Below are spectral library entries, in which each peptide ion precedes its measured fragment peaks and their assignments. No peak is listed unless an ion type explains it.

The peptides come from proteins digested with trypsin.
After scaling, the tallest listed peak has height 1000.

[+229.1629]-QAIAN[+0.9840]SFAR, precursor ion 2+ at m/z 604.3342
picco 112.087 int. 61 <immonium R-NH3>
picco 120.081 int. 217 <immonium F>
picco 158.092 int. 118 <y1-NH3>
picco 175.119 int. 390 <y1>
picco 207.111 int. 29 <internal SF-CO>
picco 229.129 int. 111 <y2-NH3>
picco 230.170 int. 546 <cleaved tag>
picco 235.107 int. 34 <internal SF>
picco 246.156 int. 42 <y2>
picco 330.233 int. 145 <a1>
picco 358.228 int. 294 <b1>
picco 376.198 int. 30 <y3-NH3>
picco 393.224 int. 31 <y3>
picco 401.270 int. 55 <a2>
picco 429.265 int. 287 <b2>
picco 462.245 int. 42 <y4-H2O>
picco 463.228 int. 27 <y4-NH3>
picco 480.256 int. 1000 <y4>
picco 514.354 int. 55 <a3>
picco 542.349 int. 210 <b3>
picco 577.272 int. 35 <y5-H2O>
picco 578.254 int. 32 <y5-NH3>
picco 595.283 int. 149 <y5>
picco 595.827 int. 57 <p-NH3^2>
picco 613.384 int. 145 <b4>
picco 666.320 int. 47 <y6>
picco 728.412 int. 271 <b5>
picco 779.401 int. 30 <y7>
picco 797.435 int. 58 <b6-H2O>
picco 815.444 int. 126 <b6>
picco 850.440 int. 115 <y8>
picco 962.508 int. 38 <b7>
Est. probability: 99%

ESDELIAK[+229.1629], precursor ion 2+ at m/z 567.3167
picco 185.055 int. 77 <internal SD-H2O>
picco 199.071 int. 57 <b2-H2O>
picco 203.066 int. 71 <internal SD>
picco 215.139 int. 35 <internal EL-CO>
picco 217.082 int. 49 <b2>
picco 230.170 int. 322 <cleaved tag>
picco 243.133 int. 66 <internal EL>
picco 245.076 int. 335 <internal DE>
picco 314.097 int. 161 <b3-H2O>
picco 332.108 int. 119 <b3>
picco 358.160 int. 65 <internal DEL>
picco 376.275 int. 513 <y1>
picco 443.140 int. 92 <b4-H2O>
picco 445.192 int. 51 <internal SDEL>
picco 447.312 int. 1000 <y2>
picco 461.150 int. 51 <b4>
picco 560.396 int. 585 <y3>
picco 673.479 int. 144 <y4>
Est. probability: 99%

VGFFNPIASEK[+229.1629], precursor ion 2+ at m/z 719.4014
picco 120.081 int. 1000 <immonium F>
picco 157.097 int. 50 <b2>
picco 177.102 int. 51 <internal GF-CO>
picco 183.149 int. 259 <internal PI-CO>
picco 205.096 int. 42 <internal GF>
picco 211.144 int. 108 <internal PI>
picco 212.103 int. 33 <internal NP>
picco 230.170 int. 341 <cleaved tag>
picco 234.123 int. 29 <internal FN-CO>
picco 262.118 int. 162 <internal FN>
picco 267.149 int. 105 <internal FF-CO>
picco 282.180 int. 70 <internal PIA>
picco 295.144 int. 46 <internal FF>
picco 304.165 int. 168 <b3>
picco 325.186 int. 39 <internal NPI>
picco 352.164 int. 53 <internal GFF>
picco 376.275 int. 422 <y1>
picco 409.186 int. 38 <internal FFN>
picco 437.266 int. 41 <y6^2>
picco 487.306 int. 33 <y2-H2O>
picco 505.317 int. 177 <y2>
picco 548.249 int. 76 <b5-NH3>
picco 565.274 int. 24 <b5>
picco 574.340 int. 33 <y3-H2O>
picco 592.349 int. 533 <y3>
picco 645.375 int. 62 <y4-H2O>
picco 663.386 int. 724 <y4>
picco 776.469 int. 171 <y5>
picco 855.512 int. 44 <y6-H2O>
picco 873.522 int. 727 <y6>
picco 987.567 int. 69 <y7>
Est. probability: 99%